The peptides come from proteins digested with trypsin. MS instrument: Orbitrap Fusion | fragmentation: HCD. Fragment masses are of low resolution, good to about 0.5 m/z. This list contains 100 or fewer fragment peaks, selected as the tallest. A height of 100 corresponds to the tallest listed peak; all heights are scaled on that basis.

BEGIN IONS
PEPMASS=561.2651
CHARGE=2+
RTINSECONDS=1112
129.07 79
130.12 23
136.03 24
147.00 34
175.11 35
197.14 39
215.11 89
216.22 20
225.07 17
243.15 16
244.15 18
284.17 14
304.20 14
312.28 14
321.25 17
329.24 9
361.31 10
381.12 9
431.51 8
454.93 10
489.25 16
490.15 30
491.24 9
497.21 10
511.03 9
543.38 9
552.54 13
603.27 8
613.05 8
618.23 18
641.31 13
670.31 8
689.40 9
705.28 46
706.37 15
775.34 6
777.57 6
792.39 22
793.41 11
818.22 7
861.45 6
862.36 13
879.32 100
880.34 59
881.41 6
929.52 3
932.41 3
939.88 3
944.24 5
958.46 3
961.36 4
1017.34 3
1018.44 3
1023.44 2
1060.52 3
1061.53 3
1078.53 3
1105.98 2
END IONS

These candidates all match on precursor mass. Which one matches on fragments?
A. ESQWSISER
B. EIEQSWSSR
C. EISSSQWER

Candidate C. In terms of matched b and y ions, the counts are 6 for A, 4 for B and 10 for C.

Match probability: 99%
What each peak is:
y1: 175.11
a2: 215.11
b2-H2O: 225.07
b2: 243.15
y2: 304.20
y3: 490.15
y3 13C: 491.24
y8++: 497.21
parent-H2O++: 552.54
y4: 618.23
y5: 705.28
y5 13C: 706.37
y6-NH3: 775.34
y6: 792.39
y6 13C: 793.41
b7: 818.22
y7-H2O: 861.45
y7-NH3: 862.36
y7: 879.32
y7 13C: 880.34
b8-H2O: 929.52